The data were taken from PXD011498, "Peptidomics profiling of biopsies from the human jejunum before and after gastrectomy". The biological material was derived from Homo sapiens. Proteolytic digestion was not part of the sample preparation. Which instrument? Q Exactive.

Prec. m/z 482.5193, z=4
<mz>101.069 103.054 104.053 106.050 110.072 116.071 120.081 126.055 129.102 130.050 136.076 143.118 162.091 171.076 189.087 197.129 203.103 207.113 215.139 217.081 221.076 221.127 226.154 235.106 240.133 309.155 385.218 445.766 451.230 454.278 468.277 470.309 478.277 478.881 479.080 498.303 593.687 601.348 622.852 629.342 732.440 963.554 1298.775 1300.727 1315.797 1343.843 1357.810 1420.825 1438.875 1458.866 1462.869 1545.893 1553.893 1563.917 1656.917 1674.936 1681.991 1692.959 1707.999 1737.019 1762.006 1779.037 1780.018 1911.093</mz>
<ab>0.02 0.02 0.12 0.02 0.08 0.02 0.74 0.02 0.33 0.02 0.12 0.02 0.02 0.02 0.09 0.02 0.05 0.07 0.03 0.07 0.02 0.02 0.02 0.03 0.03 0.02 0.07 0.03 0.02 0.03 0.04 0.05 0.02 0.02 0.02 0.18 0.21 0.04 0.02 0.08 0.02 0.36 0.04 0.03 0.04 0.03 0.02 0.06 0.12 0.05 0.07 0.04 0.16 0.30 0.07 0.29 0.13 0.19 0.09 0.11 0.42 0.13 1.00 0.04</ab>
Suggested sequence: FSETFQKVKEKLKIDS
How sure: very likely
Alternative assignments: none in contention
Modified residues: none; Elemental formula: C88H143N21O27; Precursor mass error: +1.0 ppm; Matched intensity: 51%; Species: Homo sapiens; Neutral mass: 1926.048 Da; Order not fixed by the main ion series: Q6-I14
Fragment annotation: 106.050 -> y1; 120.081 -> immonium F; 189.087 -> internal-SE-CO; 207.113 -> a2; 217.081 -> internal-SE; 221.076 -> y2; 235.106 -> b2; 1298.775 -> y11-NH3; 1315.797 -> y11; 1462.869 -> y12; 1545.893 -> y13-H2O; 1563.917 -> y13; 1674.936 -> y14-H2O; 1692.959 -> y14; 1762.006 -> y15-H2O; 1780.018 -> y15